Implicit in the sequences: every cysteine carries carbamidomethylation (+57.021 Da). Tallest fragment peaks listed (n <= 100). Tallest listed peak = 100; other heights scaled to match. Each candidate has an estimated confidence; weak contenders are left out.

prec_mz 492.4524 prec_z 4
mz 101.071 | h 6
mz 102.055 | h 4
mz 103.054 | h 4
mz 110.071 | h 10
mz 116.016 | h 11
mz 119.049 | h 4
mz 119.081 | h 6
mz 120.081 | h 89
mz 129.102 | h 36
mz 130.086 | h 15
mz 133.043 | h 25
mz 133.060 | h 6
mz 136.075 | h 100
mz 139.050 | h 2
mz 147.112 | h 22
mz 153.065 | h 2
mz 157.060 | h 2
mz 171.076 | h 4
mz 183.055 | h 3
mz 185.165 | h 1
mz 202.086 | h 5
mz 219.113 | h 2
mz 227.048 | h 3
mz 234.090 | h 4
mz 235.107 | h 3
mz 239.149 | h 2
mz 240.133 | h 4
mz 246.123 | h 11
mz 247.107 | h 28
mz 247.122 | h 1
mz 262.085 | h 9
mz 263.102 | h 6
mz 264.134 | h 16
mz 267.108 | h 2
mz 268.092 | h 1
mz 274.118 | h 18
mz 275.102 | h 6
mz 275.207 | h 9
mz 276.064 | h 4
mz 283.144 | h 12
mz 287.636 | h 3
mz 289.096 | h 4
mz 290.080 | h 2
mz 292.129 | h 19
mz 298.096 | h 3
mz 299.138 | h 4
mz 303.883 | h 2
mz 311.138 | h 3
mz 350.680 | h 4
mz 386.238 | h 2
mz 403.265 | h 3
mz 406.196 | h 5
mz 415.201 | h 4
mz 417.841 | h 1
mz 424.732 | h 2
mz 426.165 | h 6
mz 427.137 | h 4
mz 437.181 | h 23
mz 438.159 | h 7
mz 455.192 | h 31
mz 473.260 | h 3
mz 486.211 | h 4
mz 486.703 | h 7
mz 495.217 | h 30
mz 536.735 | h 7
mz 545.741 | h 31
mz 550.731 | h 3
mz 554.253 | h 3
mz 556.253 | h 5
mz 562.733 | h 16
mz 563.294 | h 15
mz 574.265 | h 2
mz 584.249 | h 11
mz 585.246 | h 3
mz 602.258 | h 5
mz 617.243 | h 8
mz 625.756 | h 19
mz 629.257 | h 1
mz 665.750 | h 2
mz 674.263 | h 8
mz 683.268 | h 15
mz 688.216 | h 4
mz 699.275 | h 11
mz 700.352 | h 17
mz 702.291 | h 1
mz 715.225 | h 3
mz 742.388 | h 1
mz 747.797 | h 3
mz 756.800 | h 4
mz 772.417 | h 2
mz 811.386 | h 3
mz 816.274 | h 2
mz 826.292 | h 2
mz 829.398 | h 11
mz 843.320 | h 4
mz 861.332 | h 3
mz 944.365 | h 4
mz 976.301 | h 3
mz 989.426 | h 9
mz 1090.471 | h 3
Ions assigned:
101.071 → a1
102.055 → immonium E
110.071 → immonium H
120.081 → immonium F
129.102 → y1-H2O
130.086 → y1-NH3
133.043 → immonium C(cam)
136.075 → immonium Y
147.112 → y1
234.090 → internal-CT-CO
235.107 → internal-FD-CO
262.085 → internal-CT
263.102 → internal-FD
264.134 → a2
267.108 → internal-EH
274.118 → b2-H2O
275.102 → b2-NH3
275.207 → y2
276.064 → internal-DC
283.144 → internal-YF-CO
289.096 → internal-CQ
290.080 → internal-CE
292.129 → b2
298.096 → internal-HC
311.138 → internal-YF
350.680 → y5++
386.238 → y3-NH3
403.265 → y3
406.196 → y6-H2O++
415.201 → y6++
426.165 → internal-YFD
427.137 → internal-CEH
437.181 → b3-H2O
438.159 → b3-NH3
455.192 → b3
486.211 → y7-H2O++
486.703 → y7-NH3++
495.217 → y7++
536.735 → y8-H2O++
545.741 → y8++
554.253 → internal-HCQK
563.294 → y4
574.265 → a4
584.249 → b4-H2O
602.258 → b4
617.243 → y9-NH3++
625.756 → y9++
674.263 → y10-H2O++
683.268 → y10++
699.275 → b5-H2O
700.352 → y5
747.797 → y11-H2O++
756.800 → y11++
811.386 → y6-H2O
829.398 → y6
989.426 → y7
1090.471 → y8
Hits:
1) QYYFDCTCEHCQKK	very strong
Molecular formula: C83H119N23O27S3 | Intensity explained: 81% | Bond coverage: 12 of 13 | From protein: Histone-lysine N-methyltransferase SMYD1 (SMYD1, Q8NB12) | Protein positions: 269-282 | Protein's organism: Homo sapiens | Observed mass: 1965.780 Da

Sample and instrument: The sample originates from Homo sapiens. Peptides were generated by digestion with trypsin. Instrument: Q Exactive, HCD.